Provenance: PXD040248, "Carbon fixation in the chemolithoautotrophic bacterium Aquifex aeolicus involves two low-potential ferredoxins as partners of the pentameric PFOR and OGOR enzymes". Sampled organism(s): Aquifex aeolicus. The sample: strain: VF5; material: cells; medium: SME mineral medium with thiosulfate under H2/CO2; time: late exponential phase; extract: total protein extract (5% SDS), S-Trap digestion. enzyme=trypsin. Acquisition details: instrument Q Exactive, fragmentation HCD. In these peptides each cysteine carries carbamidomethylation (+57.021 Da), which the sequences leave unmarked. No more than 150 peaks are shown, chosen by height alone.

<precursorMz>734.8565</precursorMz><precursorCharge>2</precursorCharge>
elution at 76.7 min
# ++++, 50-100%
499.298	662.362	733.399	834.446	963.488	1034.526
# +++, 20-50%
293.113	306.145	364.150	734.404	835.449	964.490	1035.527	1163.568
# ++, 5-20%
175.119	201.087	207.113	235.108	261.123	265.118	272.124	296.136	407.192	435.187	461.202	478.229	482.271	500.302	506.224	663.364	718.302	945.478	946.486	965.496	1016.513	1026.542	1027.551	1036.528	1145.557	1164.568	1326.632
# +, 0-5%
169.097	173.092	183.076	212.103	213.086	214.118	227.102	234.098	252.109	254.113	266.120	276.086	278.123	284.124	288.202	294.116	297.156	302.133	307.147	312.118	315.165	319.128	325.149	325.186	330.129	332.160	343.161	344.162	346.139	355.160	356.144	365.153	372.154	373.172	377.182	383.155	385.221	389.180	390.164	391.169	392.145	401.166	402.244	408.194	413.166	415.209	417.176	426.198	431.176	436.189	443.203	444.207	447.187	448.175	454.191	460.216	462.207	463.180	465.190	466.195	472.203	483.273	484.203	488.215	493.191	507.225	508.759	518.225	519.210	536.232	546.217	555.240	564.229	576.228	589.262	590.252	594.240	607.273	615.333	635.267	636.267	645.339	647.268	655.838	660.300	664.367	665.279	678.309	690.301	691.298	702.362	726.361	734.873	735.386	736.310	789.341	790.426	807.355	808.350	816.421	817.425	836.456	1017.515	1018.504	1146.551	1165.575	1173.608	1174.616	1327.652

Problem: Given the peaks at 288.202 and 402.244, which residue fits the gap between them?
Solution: Difference 114.042, in line with asparagine (N) (residue mass 114.043).

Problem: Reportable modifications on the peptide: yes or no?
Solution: No modification to report.

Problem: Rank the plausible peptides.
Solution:
1) AAYEAETAYPNIR	99%

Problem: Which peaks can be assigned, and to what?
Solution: 175.119 is y1, 288.202 is y2, 402.244 is y3, 499.298 is y4, 662.362 is y5, 834.446 is y7, 963.488 is y8, 1034.526 is y9, 1163.568 is y10, 1326.632 is y11, 306.145 is b3, 435.187 is b4, 506.224 is b5, 635.267 is b6, 807.355 is b8, 385.221 is y3-17, 482.271 is y4-17, 645.339 is y5-17, 945.478 is y8-18, 1016.513 is y9-18, 508.759 is y9-18(2+), 1145.557 is y10-18, 417.176 is b4-18, 488.215 is b5-18, 718.302 is b7-18, 789.341 is b8-18, 407.192 is a4, 478.229 is a5, 607.273 is a6, 173.092 is int TA, 183.076 is int EA-18, 201.087 is int EA, 207.113 is int AY-28, 212.103 is int PN, 235.108 is int AY, 261.123 is int YP, 265.118 is int YE-28, 284.124 is int AET-18, 293.113 is int YE, 302.133 is int AET, 312.118 is int EAE-18, 325.186 is int PNI, 330.129 is int EAE, 332.160 is int AYP, 346.139 is int AYE-18, 364.150 is int AYE, 373.172 is int AETA, 431.176 is int EAET, 493.191 is int YEAE, 266.120 is int YE-28+i, 294.116 is int YE+i, 307.147 is b3+i, 365.153 is int AYE+i, 408.194 is a4+i, 436.189 is b4+i, 483.273 is y4-17+i, 500.302 is y4+i, 507.225 is b5+i, 636.267 is b6+i, 663.364 is y5+i, 664.367 is y5+2i, 835.449 is y7+i, 836.456 is y7+2i, 946.486 is y8-18+i, 964.490 is y8+i, 965.496 is y8+2i, 1017.515 is y9-18+i, 1035.527 is y9+i, 1036.528 is y9+2i, 1146.551 is y10-18+i, 1164.568 is y10+i, 1165.575 is y10+2i

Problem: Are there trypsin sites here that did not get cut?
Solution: The peptide contains none.

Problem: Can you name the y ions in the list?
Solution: y1, y2, y3, y4, y5, y7, y8, y9, y10 and y11.

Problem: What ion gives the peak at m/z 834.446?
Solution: The peak at m/z 834.446 is y7: the last 7 residues (TAYPNIR), charge 1+.

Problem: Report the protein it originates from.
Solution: Metallophosphoesterase TT1561-like domain-containing protein (aq_1956, O67769), residues 109 to 121.